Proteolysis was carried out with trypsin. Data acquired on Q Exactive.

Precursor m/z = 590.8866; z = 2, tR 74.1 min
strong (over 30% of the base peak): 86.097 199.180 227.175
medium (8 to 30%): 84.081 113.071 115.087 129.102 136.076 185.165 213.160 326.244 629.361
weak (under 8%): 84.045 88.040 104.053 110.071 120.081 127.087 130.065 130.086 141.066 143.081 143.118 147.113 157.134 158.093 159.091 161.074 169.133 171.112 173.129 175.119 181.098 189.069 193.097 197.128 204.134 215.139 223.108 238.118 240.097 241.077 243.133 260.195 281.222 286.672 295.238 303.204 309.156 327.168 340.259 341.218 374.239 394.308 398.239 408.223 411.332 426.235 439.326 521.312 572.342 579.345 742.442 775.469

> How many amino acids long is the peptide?
The peptide has 12 residues.

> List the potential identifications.
1. LIVIIGPTAVGK - fairly high

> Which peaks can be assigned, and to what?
[(86.097, "immonium L/I"), (199.180, "a(2)"), (227.175, "b(2)"), (326.244, "b(3)"), (185.165, "int. IV-CO"), (629.361, "y(7)"), (84.081, "immonium K-NH3"), (213.160, "int. IV"), (129.102, "y(1)-H2O"), (130.086, "y(1)-NH3"), (147.113, "y(1)"), (742.442, "y(8)"), (572.342, "y(6)"), (204.134, "y(2)"), (303.204, "y(3)"), (411.332, "a(4)"), (439.326, "b(4)"), (426.235, "int. PTAVG"), (374.239, "y(4)"), (143.118, "int. IG-CO"), (286.672, "y(6)(2+)"), (171.112, "int. IG"), (327.168, "int. GPTA")]

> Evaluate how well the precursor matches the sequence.
Theory gives m/z 590.8868; the error is then -0.4 ppm.